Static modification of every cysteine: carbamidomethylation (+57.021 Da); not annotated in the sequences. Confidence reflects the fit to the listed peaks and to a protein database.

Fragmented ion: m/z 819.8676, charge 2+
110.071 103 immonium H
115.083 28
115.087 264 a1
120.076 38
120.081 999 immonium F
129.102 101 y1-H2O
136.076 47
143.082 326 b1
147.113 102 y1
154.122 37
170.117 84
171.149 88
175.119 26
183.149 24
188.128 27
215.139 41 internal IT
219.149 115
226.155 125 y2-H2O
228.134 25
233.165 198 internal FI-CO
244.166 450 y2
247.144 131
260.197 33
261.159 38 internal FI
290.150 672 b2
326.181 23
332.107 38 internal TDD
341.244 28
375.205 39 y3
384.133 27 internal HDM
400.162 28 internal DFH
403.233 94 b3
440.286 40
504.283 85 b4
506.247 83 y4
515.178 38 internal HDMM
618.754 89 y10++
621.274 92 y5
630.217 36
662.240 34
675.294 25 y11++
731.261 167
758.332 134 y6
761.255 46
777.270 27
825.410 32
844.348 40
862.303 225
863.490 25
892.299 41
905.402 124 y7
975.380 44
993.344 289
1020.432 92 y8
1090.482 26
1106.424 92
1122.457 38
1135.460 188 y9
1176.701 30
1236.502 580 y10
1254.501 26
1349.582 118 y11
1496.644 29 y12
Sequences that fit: {"(+43.01)-VFITDDFHDMMPK": "high, 90%"}
PTMs: carbamylation on the N-terminus
Formula: C73H107N17O22S2
Calculated mass: 1637.7218 Da
Precursor mass error: -0.7 ppm
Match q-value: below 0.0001
Protein match: Endoplasmin (Hsp90b1, P08113)
Taxon: Mus musculus
Order not fixed by the main ion series: none

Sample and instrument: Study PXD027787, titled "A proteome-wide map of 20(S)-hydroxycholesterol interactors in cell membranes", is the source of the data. The sample was prepared from Mus musculus. The sample: strain: NIH3T3; material: cell lysate; extract: biotinylated 20(S)-hydroxycholesterol probe pulldown. The proteins underwent trypsin digestion. Method used for fragmentation: HCD.